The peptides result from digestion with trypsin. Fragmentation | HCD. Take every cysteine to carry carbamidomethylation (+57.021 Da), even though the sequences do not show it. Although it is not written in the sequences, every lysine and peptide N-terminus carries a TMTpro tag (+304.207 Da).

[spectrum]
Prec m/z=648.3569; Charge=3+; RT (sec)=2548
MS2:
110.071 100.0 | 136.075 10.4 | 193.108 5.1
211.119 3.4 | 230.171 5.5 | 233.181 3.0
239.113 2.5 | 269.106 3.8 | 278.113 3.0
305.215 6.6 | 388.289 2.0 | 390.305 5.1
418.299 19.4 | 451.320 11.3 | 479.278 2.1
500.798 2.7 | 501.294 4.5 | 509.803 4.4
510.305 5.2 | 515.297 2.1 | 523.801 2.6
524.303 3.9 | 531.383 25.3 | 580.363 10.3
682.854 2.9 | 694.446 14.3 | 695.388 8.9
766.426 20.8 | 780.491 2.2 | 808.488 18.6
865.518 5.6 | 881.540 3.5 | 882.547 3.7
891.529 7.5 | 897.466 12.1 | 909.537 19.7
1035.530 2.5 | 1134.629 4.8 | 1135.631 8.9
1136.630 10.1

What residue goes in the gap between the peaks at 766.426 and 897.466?
That is a gap of 131.040, so it matches methionine (M) (residue mass 131.040).

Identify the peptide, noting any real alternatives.
LIYNTHMADEK
P(correct): 99%

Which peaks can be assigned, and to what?
y1 (451.320), y2 (580.363), y3 (695.388), y4 (766.426), y5 (897.466), b1 (418.299), b2 (531.383), b3 (694.446), b4 (808.488), b5 (909.537), b6²⁺ (523.801), b5-H2O (891.529), a1 (390.305), a4 (780.491), a5 (881.540), int. TH-CO (211.119), int. TH (239.113), int. HM (269.106), int. YN (278.113), imm(H) (110.071), imm(Y) (136.075), cleaved tag (305.215), a5 M+1 (882.547)

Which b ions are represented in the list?
b1, b2, b3, b4, b5 and b6.

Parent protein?
Cytoskeleton-associated protein 5 (CKAP5, Q14008), residues 1594 to 1604.